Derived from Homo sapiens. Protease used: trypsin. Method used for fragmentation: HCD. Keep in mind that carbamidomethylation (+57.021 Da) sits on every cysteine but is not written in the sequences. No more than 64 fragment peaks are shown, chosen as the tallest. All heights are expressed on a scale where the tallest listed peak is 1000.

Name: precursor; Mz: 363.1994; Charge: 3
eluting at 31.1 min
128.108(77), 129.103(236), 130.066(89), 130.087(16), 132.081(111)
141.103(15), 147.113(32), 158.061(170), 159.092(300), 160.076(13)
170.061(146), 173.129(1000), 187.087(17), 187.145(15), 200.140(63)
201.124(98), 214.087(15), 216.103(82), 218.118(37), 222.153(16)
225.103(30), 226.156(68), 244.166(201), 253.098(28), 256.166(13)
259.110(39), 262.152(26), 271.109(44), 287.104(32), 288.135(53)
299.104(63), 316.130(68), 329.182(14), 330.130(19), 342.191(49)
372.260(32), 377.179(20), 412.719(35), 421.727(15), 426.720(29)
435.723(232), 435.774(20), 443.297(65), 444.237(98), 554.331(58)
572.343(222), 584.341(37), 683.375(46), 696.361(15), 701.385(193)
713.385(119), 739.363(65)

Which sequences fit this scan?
{"SIWEEAKPK": "99%"}

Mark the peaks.
y1-H2O (129.103), y1-NH3 (130.087), y1 (147.113), imm W (159.092), a2 (173.129), internal AK (200.140), b2 (201.124), y4^2+ (222.153), y2-H2O (226.156), y2 (244.166), internal WE-CO (288.135), internal WE (316.130), internal EAK (329.182), internal EEA (330.130), y6-H2O^2+ (342.191), y3 (372.260), y7-NH3^2+ (435.723), y4 (443.297), y7^2+ (444.237), y5-H2O (554.331), y5 (572.343), y6-H2O (683.375), y6 (701.385)

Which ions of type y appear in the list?
y1, y2, y3, y4, y5, y6 and y7.